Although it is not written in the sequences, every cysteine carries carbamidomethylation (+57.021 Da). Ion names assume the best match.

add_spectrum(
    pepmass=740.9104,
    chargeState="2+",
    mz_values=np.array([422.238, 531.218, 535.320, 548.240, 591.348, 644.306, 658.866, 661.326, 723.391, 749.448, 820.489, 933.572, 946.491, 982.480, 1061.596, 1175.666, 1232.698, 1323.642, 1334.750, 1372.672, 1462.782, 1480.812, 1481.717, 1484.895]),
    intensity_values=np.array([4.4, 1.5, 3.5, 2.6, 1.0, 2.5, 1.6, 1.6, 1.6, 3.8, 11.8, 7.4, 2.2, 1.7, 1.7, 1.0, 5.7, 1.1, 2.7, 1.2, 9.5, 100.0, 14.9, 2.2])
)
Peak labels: y3 422.238 | y4 535.320 | y5 749.448 | y6 820.489 | y7 933.572 | y9 1175.666 | y10 1232.698 | b5 548.240 | b6 661.326 | b8 946.491 | y11-NH3++ 658.866 | b5-NH3 531.218 | b6-NH3 644.306 | prec 1480.812
Candidate: FTGNQIAK(hib)LFQK (confidence 90%)
Formula: C69H109N17O19 | Calculated monoisotopic mass: 1479.8086 Da | Mass error: -1.6 ppm | Cleavages seen: 7 of 11 | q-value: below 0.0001 | Protein match: Xylulose kinase (Xylb, Q3TNA1) | Residues: 186-197 | Protein's organism: Mus musculus | Observed mass: 1479.806 Da

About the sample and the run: Sample from Mus musculus. Sample conditions: material: kidney. The sample was digested using trypsin. The experiment used timsTOF Pro as its mass spectrometer. Where isotope peaks gave a fragment's charge, it was converted to its singly charged m/z.